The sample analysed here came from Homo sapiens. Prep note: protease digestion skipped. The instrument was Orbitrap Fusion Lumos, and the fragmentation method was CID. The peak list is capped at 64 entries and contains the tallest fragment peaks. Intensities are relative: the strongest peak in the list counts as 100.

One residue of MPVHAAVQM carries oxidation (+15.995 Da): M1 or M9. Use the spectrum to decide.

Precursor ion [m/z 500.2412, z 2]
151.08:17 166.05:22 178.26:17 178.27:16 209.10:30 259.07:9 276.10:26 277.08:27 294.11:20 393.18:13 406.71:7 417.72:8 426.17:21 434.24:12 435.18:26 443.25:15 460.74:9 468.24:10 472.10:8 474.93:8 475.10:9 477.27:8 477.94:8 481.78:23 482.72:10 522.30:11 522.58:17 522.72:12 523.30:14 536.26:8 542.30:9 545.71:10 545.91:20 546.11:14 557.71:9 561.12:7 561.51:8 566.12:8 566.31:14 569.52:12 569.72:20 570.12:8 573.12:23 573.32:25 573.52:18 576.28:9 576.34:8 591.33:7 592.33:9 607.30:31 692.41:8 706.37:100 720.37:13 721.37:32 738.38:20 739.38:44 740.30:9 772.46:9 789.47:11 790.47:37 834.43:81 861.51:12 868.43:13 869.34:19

Judged by b6 at 607.30, b7 at 706.37 and b8 at 834.43, the fit is to M9 and not to M1. The modification sits at M9, so the peptide is MPVHAAVQM(+15.99).

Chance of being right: 99%
Fragment assignments: 166.05 y1, 276.10 y2-H2O, 277.08 y2-NH3, 294.11 y2, 393.18 y3, 417.72 b8(2+), 468.24 parent-CH4SO(2+), 536.26 b5, 607.30 b6, 706.37 b7, 834.43 b8, 868.43 y8